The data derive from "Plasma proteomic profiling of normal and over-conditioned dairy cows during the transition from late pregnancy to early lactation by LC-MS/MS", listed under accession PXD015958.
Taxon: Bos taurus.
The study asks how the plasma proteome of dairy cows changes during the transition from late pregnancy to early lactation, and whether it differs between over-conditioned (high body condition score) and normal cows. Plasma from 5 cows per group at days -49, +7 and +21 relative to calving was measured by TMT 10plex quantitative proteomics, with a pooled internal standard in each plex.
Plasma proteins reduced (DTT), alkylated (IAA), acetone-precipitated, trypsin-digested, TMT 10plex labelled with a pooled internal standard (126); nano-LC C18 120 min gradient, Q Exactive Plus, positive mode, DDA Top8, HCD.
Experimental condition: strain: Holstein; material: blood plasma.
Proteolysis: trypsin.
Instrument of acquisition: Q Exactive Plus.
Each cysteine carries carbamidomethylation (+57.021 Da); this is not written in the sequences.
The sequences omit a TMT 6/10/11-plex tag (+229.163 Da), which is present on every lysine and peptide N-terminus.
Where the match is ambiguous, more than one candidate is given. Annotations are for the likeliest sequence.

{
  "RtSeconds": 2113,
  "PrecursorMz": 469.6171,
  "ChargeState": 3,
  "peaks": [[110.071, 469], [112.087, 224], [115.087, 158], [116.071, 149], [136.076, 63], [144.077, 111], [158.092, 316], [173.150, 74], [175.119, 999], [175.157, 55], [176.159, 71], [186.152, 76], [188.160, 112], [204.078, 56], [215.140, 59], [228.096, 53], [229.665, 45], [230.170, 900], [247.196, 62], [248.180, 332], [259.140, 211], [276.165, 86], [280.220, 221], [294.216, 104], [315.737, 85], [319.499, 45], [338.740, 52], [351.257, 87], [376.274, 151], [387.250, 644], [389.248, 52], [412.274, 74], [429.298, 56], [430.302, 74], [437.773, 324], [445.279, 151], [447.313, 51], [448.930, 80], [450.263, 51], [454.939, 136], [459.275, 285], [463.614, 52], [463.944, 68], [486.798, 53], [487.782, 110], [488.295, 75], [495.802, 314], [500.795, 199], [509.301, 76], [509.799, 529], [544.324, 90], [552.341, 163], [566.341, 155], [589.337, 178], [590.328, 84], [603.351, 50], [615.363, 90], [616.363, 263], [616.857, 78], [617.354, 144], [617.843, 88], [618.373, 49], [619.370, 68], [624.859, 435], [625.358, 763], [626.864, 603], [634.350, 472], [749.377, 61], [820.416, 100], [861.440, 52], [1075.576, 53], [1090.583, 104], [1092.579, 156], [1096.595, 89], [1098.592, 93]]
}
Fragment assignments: 175.119 is y1, 276.165 is y2, 389.248 is y3, 634.350 is y6, 749.377 is y7, 820.416 is y8, 294.216 is b1(2+), 387.250 is b3(2+), 459.275 is b5(2+), 509.799 is b6(2+), 566.341 is b7(2+), 158.092 is y1-NH3, 259.140 is y2-NH3, 500.795 is b6-H2O(2+), 463.614 is parent-H2O(3+), 463.944 is parent-NH3(3+), 112.087 is R-NH3 immonium, 230.170 is whole tag
Best candidate: KADGSTITR
Reliability: secure
Close rivals: none
Mods: only the fixed ones
Elemental formula: C54[13C]8H109N15[15N]2O19
Calculated mass: 1405.8295 Da
Precursor error: -0.0 ppm
Explained intensity: 41%
Cleavages seen: 7 of 8
Peptide ends: one end was not made by the enzyme
Residues the ladder does not order: G4-S5